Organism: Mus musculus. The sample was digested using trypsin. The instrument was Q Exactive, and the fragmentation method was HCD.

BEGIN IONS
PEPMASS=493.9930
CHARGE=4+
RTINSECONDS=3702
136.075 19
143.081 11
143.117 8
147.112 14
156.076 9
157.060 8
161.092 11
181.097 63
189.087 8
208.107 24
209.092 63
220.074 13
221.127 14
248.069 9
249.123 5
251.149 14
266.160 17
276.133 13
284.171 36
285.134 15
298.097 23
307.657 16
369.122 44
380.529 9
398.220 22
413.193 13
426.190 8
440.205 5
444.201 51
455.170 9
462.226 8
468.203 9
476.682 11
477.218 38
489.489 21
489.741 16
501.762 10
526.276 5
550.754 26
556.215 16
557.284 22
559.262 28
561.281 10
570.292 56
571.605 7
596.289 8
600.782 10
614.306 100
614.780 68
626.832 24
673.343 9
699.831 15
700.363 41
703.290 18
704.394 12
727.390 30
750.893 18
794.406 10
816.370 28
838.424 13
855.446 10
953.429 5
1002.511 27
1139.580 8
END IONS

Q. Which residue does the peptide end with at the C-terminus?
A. Lysine (K).

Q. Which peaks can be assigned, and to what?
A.
y5: 614.306
b10-H2O(2+): 614.780
b2-NH3: 209.092
y9(2+): 570.292
y3: 444.201
b3-NH3: 369.122
y11(2+): 700.363
b8-H2O(2+): 477.218
y2: 284.171
y6: 727.390
b7-H2O: 816.370
y8: 1002.511
b9-H2O(2+): 550.754
b2-H2O: 208.107
y10(2+): 626.832
int(C[Carbamidomethyl]H): 298.097
y4: 557.284
int(FLH): 398.220
precursor-H2O(4+): 489.489
b6-H2O: 703.290
y12(2+): 750.893
y2-H2O: 266.160
b5-H2O: 556.215
y5(2+): 307.657
precursor-NH3(4+): 489.741
b12-H2O(2+): 699.831
int(HF): 285.134
y1: 147.112
int(LH): 251.149
int(TF-CO): 221.127
int(FQ): 276.133
int(HFQ): 413.193
int(C[Carbamidomethyl]S-CO): 220.074
y7-NH3: 838.424
int(ST-CO): 161.092
y8(2+): 501.762
y13(2+): 794.406
y7: 855.446
int(GLC[Carbamidomethyl]H): 468.203
b4-H2O: 455.170
y9(3+): 380.529
int(C[Carbamidomethyl]S): 248.069
int(ST): 189.087
y3-H2O: 426.190
y9: 1139.580
b8-H2O: 953.429
int(TF): 249.123
int(LHFQ): 526.276

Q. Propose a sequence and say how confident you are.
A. QPC[Carbamidomethyl]STFLHFQIGLC[Carbamidomethyl]HK, probability 99%